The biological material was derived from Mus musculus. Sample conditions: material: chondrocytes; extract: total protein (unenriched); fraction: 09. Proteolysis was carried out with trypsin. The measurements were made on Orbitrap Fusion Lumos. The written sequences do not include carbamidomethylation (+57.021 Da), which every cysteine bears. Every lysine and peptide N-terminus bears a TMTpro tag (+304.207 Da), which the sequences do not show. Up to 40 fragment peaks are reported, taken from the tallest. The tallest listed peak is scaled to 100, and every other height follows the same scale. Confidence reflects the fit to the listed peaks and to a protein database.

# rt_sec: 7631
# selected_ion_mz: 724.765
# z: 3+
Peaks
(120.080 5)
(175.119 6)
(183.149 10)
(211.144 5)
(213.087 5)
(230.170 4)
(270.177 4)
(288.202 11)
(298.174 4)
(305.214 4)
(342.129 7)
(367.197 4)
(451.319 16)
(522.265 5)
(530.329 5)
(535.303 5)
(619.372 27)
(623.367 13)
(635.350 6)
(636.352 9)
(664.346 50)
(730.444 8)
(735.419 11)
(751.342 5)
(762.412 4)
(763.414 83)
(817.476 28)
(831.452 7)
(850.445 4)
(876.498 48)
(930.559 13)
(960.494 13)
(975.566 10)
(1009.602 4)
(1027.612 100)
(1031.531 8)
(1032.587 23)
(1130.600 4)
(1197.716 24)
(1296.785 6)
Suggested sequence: TEEVLVGLPLSSIIEIR
Reliability: confident, 99%
Modified residues: only the fixed ones; Explained intensity: 77%; Bonds covered: 13 of 16; From protein: Synaptosomal-associated protein 47 (Snap47, Q8R570); Species: Mus musculus; Stretches of unproven order: T1-E2, S12-I13, I14-E15
Peaks accounted for:
ion	m/z
y(1)	175.119
int. LP-CO	183.149
int. LP	211.144
y(2)	288.202
int. PLS	298.174
tag ion	305.214
y(4)	530.329
b(2)	535.303
a(3)	636.352
b(3)	664.346
y(6)	730.444
a(4)	735.419
b(4)	763.414
y(7)	817.476
b(5)	876.498
y(8)	930.559
b(6)	975.566
y(9)-H2O	1009.602
y(9)	1027.612
b(7)	1032.587
y(11)	1197.716
y(12)	1296.785
Looks chimeric with: SINPDEAVAYGAAVQAAILIGDK (4+), giving y(1) 451.319, b(3) 619.372, y(3) 623.367, b(5) 831.452, b(6) 960.494, b(7) 1031.531, b(8) 1130.600